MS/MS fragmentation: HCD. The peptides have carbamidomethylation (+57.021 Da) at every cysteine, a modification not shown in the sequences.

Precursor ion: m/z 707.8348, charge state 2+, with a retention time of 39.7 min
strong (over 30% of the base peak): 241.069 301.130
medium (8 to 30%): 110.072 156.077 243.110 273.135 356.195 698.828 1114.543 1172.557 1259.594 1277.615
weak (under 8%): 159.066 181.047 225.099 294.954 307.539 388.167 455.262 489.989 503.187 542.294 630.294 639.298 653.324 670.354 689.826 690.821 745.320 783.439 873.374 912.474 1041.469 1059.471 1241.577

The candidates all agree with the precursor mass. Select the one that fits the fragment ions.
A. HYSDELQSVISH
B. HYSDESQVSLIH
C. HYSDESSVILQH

The peptide is HYSDELQSVISH (A).

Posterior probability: 99%
Interpreted peaks: b2 301.130, y10 1114.543, y2 243.110, precursor-H2O^2 698.828, y1 156.077, immonium H 110.072, b10 1172.557, a2 273.135, b11 1259.594, y3 356.195, y11 1277.615, b9-H2O 1041.469, b9 1059.471, b7 873.374, b6 745.320, b11-H2O 1241.577, y5 542.294, y2-H2O 225.099, y6 670.354, b3 388.167, y7 783.439, y8 912.474, b4 503.187, b11^2 630.294, y11^2 639.298, y4 455.262, y6-NH3 653.324